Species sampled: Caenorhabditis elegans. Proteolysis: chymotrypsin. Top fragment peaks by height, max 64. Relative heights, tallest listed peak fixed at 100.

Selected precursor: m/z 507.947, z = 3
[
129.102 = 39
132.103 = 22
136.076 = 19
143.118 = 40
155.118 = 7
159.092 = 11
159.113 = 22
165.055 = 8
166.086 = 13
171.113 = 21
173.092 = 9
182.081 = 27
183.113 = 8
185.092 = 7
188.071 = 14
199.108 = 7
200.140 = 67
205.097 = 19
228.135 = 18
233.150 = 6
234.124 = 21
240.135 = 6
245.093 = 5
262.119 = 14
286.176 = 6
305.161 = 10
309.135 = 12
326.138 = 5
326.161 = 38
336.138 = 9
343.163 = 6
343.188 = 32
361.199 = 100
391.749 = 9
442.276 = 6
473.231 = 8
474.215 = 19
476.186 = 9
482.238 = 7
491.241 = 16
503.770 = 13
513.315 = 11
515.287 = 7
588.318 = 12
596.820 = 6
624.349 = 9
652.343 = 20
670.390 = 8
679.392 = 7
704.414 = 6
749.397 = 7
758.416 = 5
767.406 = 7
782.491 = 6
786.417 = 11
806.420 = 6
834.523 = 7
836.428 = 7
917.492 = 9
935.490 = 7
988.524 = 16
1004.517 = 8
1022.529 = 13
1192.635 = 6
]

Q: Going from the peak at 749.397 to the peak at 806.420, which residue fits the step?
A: The gap equals 57.023 and corresponds to glycine (G), which has a residue mass of 57.021.

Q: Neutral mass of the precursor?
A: (m/z − 1.00728) × 3 = 1520.819 Da.

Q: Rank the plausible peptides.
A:
1) GISKEHPGLSVSPTL 0.99

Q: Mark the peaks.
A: y(1) 132.103; a(2) 143.118; b(2) 171.113; y(2) 233.150; b(3)-H2O 240.135; b(10)++ 503.770; b(5) 515.287; b(12)++ 596.820; a(6) 624.349; b(6) 652.343; b(7) 749.397; b(8) 806.420; b(10)-H2O 988.524; b(12) 1192.635